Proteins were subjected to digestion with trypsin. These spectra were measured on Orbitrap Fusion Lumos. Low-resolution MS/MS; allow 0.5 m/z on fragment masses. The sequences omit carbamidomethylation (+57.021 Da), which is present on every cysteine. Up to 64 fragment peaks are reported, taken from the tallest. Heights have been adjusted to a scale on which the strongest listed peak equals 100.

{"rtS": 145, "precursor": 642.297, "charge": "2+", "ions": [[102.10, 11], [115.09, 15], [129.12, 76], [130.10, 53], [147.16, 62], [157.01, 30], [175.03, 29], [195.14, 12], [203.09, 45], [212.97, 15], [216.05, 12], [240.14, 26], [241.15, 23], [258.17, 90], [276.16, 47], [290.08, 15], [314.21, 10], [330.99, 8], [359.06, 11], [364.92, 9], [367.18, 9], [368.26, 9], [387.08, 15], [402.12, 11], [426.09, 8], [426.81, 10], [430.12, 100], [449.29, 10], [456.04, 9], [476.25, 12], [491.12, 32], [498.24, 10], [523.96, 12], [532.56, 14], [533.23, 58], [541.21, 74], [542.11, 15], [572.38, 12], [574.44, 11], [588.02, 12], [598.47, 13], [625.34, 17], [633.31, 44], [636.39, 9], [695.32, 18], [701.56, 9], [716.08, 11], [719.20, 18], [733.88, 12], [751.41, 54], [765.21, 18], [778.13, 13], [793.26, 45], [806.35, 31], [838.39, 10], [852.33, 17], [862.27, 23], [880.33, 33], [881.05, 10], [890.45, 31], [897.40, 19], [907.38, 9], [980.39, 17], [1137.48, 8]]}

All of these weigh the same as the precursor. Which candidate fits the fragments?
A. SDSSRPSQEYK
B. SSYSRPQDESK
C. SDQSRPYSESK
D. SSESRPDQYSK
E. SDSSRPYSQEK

Candidate E, SDSSRPYSQEK. The matched b and y ions number 11 for A, 6 for B, 7 for C, 6 for D and 14 for E.

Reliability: very strong
Assigned peaks: 129.12 y1-H2O | 147.16 y1 | 175.03 a2 | 203.09 b2 | 258.17 y2-H2O or b5-H2O++ | 276.16 y2 | 290.08 b3 | 359.06 b4-H2O | 491.12 y4 | 533.23 b5 | 541.21 y9++ | 633.31 precursor-H2O++ | 751.41 y6 | 793.26 b7 | 880.33 b8 | 890.45 y7-NH3 | 907.38 y7 | 1137.48 b10